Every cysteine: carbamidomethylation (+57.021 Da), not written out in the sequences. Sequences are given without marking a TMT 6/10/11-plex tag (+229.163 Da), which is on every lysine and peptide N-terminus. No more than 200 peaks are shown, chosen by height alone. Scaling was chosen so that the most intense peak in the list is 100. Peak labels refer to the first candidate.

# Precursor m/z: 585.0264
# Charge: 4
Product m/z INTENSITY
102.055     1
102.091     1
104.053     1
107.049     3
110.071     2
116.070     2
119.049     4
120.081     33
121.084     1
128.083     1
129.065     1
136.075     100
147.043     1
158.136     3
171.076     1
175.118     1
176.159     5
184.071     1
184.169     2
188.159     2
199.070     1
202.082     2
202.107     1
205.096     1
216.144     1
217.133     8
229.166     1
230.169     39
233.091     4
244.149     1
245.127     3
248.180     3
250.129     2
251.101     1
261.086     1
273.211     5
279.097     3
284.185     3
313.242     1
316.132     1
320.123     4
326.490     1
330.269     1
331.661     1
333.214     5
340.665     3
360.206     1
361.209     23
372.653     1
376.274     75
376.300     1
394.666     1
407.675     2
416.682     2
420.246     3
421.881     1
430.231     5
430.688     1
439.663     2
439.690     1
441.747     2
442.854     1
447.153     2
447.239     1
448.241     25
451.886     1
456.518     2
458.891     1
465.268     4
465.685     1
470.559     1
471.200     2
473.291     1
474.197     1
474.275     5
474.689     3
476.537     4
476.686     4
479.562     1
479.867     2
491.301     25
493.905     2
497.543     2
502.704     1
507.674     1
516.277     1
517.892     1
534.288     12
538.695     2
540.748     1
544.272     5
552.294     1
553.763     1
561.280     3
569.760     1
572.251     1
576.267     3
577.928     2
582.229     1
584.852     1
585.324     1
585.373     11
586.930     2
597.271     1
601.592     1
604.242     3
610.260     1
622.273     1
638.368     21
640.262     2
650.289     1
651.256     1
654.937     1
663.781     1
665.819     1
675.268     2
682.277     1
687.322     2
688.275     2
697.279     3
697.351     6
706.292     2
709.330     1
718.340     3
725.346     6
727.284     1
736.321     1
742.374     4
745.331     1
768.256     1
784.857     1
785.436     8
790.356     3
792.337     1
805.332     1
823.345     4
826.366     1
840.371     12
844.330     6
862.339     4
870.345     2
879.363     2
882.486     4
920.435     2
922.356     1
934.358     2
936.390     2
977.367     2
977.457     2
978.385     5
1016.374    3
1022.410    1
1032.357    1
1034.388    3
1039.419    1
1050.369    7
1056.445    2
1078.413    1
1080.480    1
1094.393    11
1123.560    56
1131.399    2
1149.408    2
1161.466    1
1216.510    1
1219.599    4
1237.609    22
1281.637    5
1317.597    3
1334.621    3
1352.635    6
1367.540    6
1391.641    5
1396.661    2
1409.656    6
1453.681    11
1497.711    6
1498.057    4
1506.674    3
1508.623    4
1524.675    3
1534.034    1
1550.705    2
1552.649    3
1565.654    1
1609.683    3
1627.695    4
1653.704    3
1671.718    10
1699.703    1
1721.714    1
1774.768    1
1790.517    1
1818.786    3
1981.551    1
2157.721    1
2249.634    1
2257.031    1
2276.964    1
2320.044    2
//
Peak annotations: imm M 104.05 | imm F 120.08 | imm F iso1 121.08 | imm Y 136.08 | int SN-H2O 184.07 | int SN 202.08 | int PF-CO 217.13 | whole tag 230.17 | int PF 245.13 | int YD-CO 251.10 | int YD 279.10 | a1 333.21 | b1 361.21 | y1 376.27 | a2 420.25 | b2-H2O 430.23 | y5^2+ 441.75 | b2 448.24 | y2-H2O 473.29 | y2-NH3 474.28 | y2 491.30 | a3 534.29 | b3-H2O 544.27 | y3 638.37 | a4 697.35 | b4 725.35 | y4 785.44 | b5-NH3 823.35 | b5 840.37 | y5 882.49 | b7 1094.39 | y9 1396.66 | y10 1497.71 | b11 1552.65 | a12 1671.72 | b12 1699.70
First choice: MSNYDTDLFTPFFDK with a calcium ion in place of two protons (+37.947 Da) (unlocalised) (confidence 90%)
From protein: Alanine--tRNA ligase (NEMVEDRAFT_v1g189992, A7SHU9)
Species: Nematostella vectensis

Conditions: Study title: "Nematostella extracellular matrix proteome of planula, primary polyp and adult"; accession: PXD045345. Origin (species): Nematostella vectensis. The sample: material: decellularized mesoglea (extracellular matrix). The digestion used trypsin. The instrument was Q Exactive.